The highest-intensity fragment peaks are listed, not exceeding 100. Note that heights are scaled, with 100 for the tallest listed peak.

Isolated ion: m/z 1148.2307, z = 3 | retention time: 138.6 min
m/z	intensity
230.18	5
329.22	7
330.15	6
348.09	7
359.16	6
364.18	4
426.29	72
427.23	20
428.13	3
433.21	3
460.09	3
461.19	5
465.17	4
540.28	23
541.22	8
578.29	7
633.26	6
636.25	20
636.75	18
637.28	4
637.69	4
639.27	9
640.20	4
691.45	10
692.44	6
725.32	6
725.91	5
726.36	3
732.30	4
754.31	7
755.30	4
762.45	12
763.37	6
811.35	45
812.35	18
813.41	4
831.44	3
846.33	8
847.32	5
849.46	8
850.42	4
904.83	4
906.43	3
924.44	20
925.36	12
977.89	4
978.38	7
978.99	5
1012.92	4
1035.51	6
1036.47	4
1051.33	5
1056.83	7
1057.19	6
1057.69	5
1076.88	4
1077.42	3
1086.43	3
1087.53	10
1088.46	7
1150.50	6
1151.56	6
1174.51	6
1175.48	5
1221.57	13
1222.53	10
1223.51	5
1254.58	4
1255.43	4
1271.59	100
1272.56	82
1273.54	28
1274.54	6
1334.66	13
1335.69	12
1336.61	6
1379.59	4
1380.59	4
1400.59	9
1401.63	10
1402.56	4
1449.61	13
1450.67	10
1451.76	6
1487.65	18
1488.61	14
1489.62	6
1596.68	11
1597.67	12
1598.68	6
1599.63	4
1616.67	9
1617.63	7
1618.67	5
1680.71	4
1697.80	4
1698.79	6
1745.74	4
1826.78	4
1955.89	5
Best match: ILHTLLASGEDALDFTQ[Deamidated]ESEPSYIGDVNPPGR, 0.45; ILHTLLASGEDALDFTQESEPSYIGDVNPPGR isolated at M+1, 0.45
Protein: Nuclear pore complex protein Nup93 (Nup93, Q8BJ71) | Residues: 144-175 | Protein's organism: Mus musculus | Measured neutral mass: 3441.670 Da
Identified fragments under the best match: 329.22 y3, 426.29 y4, 540.28 y5, 639.27 y6, 754.31 y7, 811.35 y8, 924.44 y9, 1087.53 y10, 1174.51 y11, 1271.59 y12, 636.25 y12++, 1400.59 y13, 1487.65 y14, 1616.67 y15, 1745.74 y16, 364.18 b3, 465.17 b4, 578.29 b5, 691.45 b6, 762.45 b7, 1035.51 b10, 1150.50 b11, 1221.57 b12, 1334.66 b13, 1449.61 b14, 725.32 b14++, 1596.68 b15, 1697.80 b16, 1826.78 b17, 1955.89 b18, 978.38 b18++, 1086.43 b20++, 1254.58 y12-NH3, 831.44 b8-H2O, 1597.67 b30-NH3++ or b30-H2O++, 427.23 y4 isotope, 541.22 y5 isotope, 640.20 y6 isotope, 755.30 y7 isotope, 763.37 b7 isotope, 812.35 y8 isotope, 925.36 y9 isotope, 1036.47 b10 isotope, 1088.46 y10 isotope, 1151.56 b11 isotope, 1175.48 y11 isotope, 1222.53 b12 isotope, 1255.43 y12-NH3 isotope, 1272.56 y12 isotope, 1335.69 b13 isotope, 1450.67 b14 isotope, 1488.61 y14 isotope, 1617.63 y15 isotope

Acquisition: The sample was taken from Mus musculus. Proteolytic enzyme: trypsin. How were the spectra acquired? On Orbitrap Fusion Lumos, using HCD. Fragments were measured at unit resolution, so match them within 0.5 m/z.